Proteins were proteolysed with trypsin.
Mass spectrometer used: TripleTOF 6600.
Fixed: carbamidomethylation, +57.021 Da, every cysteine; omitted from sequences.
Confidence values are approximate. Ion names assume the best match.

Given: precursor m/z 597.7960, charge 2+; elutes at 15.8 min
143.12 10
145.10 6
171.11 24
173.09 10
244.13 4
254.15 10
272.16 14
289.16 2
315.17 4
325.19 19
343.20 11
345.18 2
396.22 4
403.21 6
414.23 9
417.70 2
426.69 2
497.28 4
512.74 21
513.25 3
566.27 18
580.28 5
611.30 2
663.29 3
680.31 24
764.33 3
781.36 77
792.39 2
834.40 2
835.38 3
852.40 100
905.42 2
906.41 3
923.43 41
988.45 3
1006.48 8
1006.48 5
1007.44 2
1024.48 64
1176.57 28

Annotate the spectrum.
- 289.16: y2
- 403.21: y3
- 566.27: y4
- 680.31: y5
- 781.36: y6
- 852.40: y7
- 426.69: y7^2
- 923.43: y8
- 1024.48: y9
- 512.74: y9^2
- 171.11: b2
- 272.16: b3
- 343.20: b4
- 414.23: b5
- 792.39: b8
- 663.29: y5-NH3
- 764.33: y6-NH3
- 835.38: y7-NH3
- 417.70: y7-H2O^2
- 905.42: y8-H2O
- 906.41: y8-NH3
- 1006.48: y9-H2O
- 1007.44: y9-NH3
- 254.15: b3-H2O
- 325.19: b4-H2O
- 396.22: b5-H2O
- 497.28: b6-H2O
- 611.30: b7-H2O
- 143.12: a2
- 145.10: internal TA-CO
- 173.09: internal TA
- 345.18: internal TAAT

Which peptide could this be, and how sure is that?
AVTAATNYNNR - 0.99

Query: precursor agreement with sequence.
We calculate m/z 597.7967, so the error is -1.2 ppm.